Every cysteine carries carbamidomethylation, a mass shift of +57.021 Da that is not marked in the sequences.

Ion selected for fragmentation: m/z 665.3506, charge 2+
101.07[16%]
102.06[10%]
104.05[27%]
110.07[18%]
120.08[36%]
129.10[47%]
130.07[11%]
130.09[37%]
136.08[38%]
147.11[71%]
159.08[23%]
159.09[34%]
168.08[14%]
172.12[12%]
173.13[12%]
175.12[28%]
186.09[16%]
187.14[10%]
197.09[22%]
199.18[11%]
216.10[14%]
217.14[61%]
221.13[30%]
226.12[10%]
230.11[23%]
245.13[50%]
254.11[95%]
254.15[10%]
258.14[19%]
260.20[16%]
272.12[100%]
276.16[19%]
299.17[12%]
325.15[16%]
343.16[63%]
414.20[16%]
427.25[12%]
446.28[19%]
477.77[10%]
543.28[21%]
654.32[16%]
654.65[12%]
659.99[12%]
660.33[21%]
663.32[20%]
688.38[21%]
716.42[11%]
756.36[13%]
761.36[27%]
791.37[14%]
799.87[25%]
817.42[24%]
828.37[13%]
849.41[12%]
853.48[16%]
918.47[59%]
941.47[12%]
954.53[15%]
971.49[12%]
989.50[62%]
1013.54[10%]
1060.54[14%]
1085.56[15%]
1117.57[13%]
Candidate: MLMTHVDLIEK
Assignment confidence: 99%
Theoretical neutral mass: 1328.6832 Da
Matched intensity: 31%
Bonds covered: 8 of 10
Precursor neutral mass: 1328.687 Da
Order taken from the database: M1-L2, V6-D7
Peaks accounted for:
101.07[16%] = unknown
102.06[10%] = E immonium
104.05[27%] = M immonium
110.07[18%] = H immonium
120.08[36%] = unknown
129.10[47%] = y1-18
130.07[11%] = unknown
130.09[37%] = y1-17
136.08[38%] = unknown
147.11[71%] = y1
159.08[23%] = unknown
159.09[34%] = unknown
168.08[14%] = unknown
172.12[12%] = unknown
173.13[12%] = unknown
175.12[28%] = unknown
186.09[16%] = unknown
187.14[10%] = unknown
197.09[22%] = unknown
199.18[11%] = unknown
216.10[14%] = unknown
217.14[61%] = a2
221.13[30%] = unknown
226.12[10%] = unknown
230.11[23%] = unknown
245.13[50%] = b2
254.11[95%] = unknown
254.15[10%] = unknown
258.14[19%] = y2-18
260.20[16%] = unknown
272.12[100%] = unknown
276.16[19%] = y2
299.17[12%] = unknown
325.15[16%] = unknown
343.16[63%] = unknown
414.20[16%] = unknown
427.25[12%] = y7^2
446.28[19%] = unknown
477.77[10%] = y8^2
543.28[21%] = y9^2
654.32[16%] = unknown
654.65[12%] = unknown
659.99[12%] = unknown
660.33[21%] = unknown
663.32[20%] = unknown
688.38[21%] = unknown
716.42[11%] = y6
756.36[13%] = unknown
761.36[27%] = unknown
791.37[14%] = unknown
799.87[25%] = unknown
817.42[24%] = unknown
828.37[13%] = b7
849.41[12%] = unknown
853.48[16%] = y7
918.47[59%] = unknown
941.47[12%] = b8
954.53[15%] = y8
971.49[12%] = unknown
989.50[62%] = unknown
1013.54[10%] = unknown
1060.54[14%] = unknown
1085.56[15%] = y9
1117.57[13%] = unknown

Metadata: Sampled organism(s): Arabidopsis thaliana. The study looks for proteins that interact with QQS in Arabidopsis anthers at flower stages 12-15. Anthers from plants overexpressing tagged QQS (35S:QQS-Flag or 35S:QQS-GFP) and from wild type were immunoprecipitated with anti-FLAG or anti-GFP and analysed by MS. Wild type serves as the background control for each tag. Sample details: material: anthers; time: flower stage 12-15; genotype: QQS overexpression (35S:QQS-GFP); extract: anti-GFP immunoprecipitation. Digestion was done with trypsin. The measurements used LTQ as the mass spectrometer and HCD for fragmentation.